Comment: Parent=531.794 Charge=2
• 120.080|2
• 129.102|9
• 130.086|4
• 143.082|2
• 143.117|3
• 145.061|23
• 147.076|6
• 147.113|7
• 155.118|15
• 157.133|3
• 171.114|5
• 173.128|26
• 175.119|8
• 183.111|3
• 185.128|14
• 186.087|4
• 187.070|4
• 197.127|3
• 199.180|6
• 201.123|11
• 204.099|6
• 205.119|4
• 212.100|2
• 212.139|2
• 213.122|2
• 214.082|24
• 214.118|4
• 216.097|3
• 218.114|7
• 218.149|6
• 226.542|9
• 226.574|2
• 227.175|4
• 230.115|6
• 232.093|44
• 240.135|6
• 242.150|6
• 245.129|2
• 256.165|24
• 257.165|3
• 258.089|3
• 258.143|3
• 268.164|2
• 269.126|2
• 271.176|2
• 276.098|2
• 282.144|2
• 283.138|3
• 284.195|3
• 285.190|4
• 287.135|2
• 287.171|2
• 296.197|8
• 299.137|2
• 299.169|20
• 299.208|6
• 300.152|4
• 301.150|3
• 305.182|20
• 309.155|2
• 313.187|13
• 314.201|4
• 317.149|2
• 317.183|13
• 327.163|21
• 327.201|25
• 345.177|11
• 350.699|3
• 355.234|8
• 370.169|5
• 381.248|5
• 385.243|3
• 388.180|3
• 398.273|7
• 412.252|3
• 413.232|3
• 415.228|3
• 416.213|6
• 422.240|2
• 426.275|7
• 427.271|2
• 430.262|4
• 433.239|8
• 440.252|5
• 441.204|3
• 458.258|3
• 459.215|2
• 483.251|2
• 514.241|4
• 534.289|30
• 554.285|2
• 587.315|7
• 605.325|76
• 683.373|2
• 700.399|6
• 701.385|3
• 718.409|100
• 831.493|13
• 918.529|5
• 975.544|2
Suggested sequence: SGSILATQSAK [0.99]
Mods: none
Explained intensity: 63%
Bond coverage: 10 of 10
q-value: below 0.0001
Organism: Fervidobacterium pennivorans
Neutral mass: 1061.573 Da
Cleavage: one end was not made by the enzyme
Order not fixed by the main ion series: none
Ion assignments: y7 718.41, y6 605.33, b3 232.09, y5 534.29, b3-H2O 214.08, b2 145.06, b4-H2O 327.16, y3 305.18, LA internal 185.13, y8 831.49, a4 317.18, y2-NH3 201.12, b4 345.18, y1-H2O 129.10, y4 433.24, y1 147.11, y6-H2O 587.32, y4-NH3 416.21, a3 204.10, y7-H2O 700.40, GSI-H2O internal 240.14, TQ internal 230.12, IL-CO internal 199.18, y2 218.15, y9 918.53, b5-H2O 440.25, y1-NH3 130.09, IL internal 227.18, GSI internal 258.14, y7-NH3 701.39, y4-H2O 415.23, SILA internal 385.24, ATQS internal 388.18, b5 458.26, y7-H2O^2 350.70, ATQ-H2O internal 283.14, LA-CO internal 157.13, QS internal 216.10, ATQ internal 301.15, QSA internal 287.14, y3-H2O 287.17, QSA-H2O internal 269.13, y10 975.54

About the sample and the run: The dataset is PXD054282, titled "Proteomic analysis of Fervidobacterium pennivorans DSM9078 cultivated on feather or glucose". The sample under study is from Fervidobacterium pennivorans DSM 9078. The sample: strain: DSM 9078; genome: CP003260. Enzymatic digestion was performed using trypsin. Spectra from Orbitrap Exploris 480.